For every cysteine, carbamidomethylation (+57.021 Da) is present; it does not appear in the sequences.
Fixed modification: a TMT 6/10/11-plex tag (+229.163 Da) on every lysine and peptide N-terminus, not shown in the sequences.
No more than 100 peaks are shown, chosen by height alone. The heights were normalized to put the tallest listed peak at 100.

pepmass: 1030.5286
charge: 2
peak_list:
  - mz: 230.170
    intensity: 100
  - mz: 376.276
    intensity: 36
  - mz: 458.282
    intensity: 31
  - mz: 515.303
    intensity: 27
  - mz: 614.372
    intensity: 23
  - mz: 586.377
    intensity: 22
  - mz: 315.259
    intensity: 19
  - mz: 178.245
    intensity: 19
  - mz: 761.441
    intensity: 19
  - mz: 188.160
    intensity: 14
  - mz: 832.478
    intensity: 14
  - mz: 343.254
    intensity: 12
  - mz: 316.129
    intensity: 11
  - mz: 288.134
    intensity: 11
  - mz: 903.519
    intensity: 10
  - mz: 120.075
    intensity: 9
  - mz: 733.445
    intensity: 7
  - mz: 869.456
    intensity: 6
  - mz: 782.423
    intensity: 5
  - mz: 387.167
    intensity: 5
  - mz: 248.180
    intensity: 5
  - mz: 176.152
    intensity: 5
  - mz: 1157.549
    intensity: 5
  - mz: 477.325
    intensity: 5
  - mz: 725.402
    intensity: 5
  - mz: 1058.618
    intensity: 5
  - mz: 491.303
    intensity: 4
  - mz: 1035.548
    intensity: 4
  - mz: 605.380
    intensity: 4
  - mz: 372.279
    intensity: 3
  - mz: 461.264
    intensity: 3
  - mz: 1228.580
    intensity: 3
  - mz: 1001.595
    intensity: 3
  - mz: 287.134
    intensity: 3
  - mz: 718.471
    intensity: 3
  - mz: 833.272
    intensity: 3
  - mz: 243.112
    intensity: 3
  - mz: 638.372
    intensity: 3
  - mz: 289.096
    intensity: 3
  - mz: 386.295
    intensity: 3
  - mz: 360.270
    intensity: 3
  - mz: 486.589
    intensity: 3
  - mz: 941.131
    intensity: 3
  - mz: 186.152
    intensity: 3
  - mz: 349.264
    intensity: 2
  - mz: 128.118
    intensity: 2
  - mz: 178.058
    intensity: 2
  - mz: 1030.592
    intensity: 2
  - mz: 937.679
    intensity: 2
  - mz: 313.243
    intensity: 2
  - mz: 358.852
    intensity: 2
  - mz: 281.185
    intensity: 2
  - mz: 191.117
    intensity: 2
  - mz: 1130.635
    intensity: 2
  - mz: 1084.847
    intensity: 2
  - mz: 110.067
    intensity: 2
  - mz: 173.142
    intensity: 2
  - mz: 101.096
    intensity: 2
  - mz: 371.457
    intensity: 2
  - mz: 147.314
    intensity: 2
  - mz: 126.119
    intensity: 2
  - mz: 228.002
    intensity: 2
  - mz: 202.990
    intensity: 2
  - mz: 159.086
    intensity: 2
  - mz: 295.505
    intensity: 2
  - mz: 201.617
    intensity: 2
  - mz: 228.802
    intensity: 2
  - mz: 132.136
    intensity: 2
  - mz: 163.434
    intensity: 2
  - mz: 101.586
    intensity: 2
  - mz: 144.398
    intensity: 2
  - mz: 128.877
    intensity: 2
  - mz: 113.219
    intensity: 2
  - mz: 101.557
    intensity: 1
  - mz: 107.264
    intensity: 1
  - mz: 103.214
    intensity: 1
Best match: IDGVFAACQSGSFDK
How sure: 99%
Other candidates: none found
Theoretical neutral mass: 2059.0450 Da; Precursor error: -1.2 ppm; Matched intensity: 64%; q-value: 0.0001; Observed mass: 2059.043 Da; Order taken from the database: C8-Q9
What each peak is:
y1 +K	376.276
y2 +D	491.303
y3 +F	638.372
y4 +S	725.402
y5 +G	782.423
y6 +S	869.456
y8 +CQ	1157.549
y9 +A	1228.580
b1 +I	343.254
b2 +D	458.282
b3 +G	515.303
b4 +V	614.372
b5 +F	761.441
b6 +A	832.478
b7 +A	903.519
a1	315.259
a4	586.377
a5	733.445
int(CQ)	289.096
intact tag	230.170
reporter	126.119

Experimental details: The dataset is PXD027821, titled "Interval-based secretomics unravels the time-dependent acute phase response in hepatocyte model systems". Sample species: Homo sapiens. Recorded for this sample: material: secretome (cell culture supernatant). Cleavage enzyme: trypsin. What were the spectra measured on? Q Exactive.